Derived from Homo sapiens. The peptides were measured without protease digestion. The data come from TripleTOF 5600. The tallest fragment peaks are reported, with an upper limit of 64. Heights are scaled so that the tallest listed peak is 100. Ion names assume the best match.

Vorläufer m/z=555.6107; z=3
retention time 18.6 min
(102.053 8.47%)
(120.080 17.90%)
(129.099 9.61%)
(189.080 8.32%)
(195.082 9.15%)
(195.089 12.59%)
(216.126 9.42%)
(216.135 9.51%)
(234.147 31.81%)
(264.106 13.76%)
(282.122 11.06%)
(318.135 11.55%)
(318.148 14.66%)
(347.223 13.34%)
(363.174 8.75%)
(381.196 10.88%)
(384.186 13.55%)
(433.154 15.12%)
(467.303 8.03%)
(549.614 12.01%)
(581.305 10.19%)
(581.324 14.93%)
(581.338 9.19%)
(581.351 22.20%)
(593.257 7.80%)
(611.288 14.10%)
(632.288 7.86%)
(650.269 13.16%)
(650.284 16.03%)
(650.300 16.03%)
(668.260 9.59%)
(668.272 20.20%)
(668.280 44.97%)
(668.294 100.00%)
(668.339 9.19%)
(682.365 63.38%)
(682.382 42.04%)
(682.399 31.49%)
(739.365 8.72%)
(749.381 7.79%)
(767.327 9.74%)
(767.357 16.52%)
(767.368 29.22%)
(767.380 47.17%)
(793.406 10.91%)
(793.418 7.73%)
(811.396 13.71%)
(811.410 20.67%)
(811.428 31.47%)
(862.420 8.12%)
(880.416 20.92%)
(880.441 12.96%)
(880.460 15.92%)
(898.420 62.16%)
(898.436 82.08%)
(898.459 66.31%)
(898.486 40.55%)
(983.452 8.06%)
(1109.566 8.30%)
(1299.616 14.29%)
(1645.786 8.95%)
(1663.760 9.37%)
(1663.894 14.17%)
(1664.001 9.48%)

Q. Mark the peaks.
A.
  234.147 y2 +SK
  581.324 y5 +SFL
  682.382 y6 +T
  811.428 y7 +E
  898.459 y8 +S
  195.089 b2 +GH
  282.122 b3 +S
  381.196 b4 +V
  611.288 b6 +TE
  668.294 b7 +G
  767.368 b8 +V
  384.186 b8++
  983.452 b10 +SE
  216.135 y2-H2O
  793.406 y7-H2O
  880.441 y8-H2O
  264.106 b3-H2O
  363.174 b4-H2O
  650.284 b7-H2O
  549.614 p-H2O+++
  120.080 imm F

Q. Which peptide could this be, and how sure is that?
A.
- GHSVTEGVSETSFLSK	confident

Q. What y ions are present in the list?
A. y2, y5, y6, y7 and y8.